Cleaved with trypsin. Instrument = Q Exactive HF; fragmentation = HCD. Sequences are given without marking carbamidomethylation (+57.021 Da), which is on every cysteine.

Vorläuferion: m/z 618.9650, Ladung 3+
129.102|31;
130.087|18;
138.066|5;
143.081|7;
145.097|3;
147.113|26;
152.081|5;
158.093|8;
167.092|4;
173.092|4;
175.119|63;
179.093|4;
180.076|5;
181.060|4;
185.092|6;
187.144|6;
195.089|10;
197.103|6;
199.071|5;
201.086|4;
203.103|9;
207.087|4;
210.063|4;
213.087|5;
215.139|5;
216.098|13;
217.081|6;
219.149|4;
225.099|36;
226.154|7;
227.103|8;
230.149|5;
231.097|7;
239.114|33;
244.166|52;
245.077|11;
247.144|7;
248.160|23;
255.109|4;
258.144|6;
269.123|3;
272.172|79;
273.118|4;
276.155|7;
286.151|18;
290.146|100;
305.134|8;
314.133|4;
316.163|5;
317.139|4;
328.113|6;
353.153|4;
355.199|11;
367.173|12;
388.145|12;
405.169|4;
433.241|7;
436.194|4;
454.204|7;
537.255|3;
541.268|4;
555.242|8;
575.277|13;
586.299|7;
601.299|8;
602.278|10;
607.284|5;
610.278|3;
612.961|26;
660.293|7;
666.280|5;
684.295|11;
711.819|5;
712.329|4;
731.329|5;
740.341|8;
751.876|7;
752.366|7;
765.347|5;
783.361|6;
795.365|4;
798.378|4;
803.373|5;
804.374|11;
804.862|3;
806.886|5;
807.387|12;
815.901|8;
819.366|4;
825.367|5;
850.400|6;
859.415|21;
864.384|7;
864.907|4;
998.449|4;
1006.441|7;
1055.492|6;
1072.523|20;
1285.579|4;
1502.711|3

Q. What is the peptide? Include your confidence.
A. HSQTTEVPRCPEGQTK (99%)

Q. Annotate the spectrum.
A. 147.113 -> y(1) | 248.160 -> y(2) | 433.241 -> y(4) | 819.366 -> y(7) | 1072.523 -> y(9) | 586.299 -> y(10) 2+ | 1502.711 -> y(13) | 751.876 -> y(13) 2+ | 815.901 -> y(14) 2+ | 859.415 -> y(15) 2+ | 225.099 -> b(2) | 353.153 -> b(3) | 454.204 -> b(4) | 684.295 -> b(6) | 783.361 -> b(7) | 711.819 -> b(12) 2+ | 740.341 -> b(13) 2+ | 804.374 -> b(14) 2+ | 129.102 -> y(1)-H2O | 130.087 -> y(1)-NH3 | 230.149 -> y(2)-H2O | 1055.492 -> y(9)-NH3 | 806.886 -> y(14)-H2O 2+ | 807.387 -> y(14)-NH3 2+ | 850.400 -> y(15)-H2O 2+ | 207.087 -> b(2)-H2O | 436.194 -> b(4)-H2O | 269.123 -> b(5)-H2O 2+ | 666.280 -> b(6)-H2O | 765.347 -> b(7)-H2O | 731.329 -> b(13)-H2O 2+ | 795.365 -> b(14)-H2O 2+ | 197.103 -> a(2) | 612.961 -> p-H2O 3+

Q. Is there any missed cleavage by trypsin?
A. Yes; the enzyme missed 1, after R9.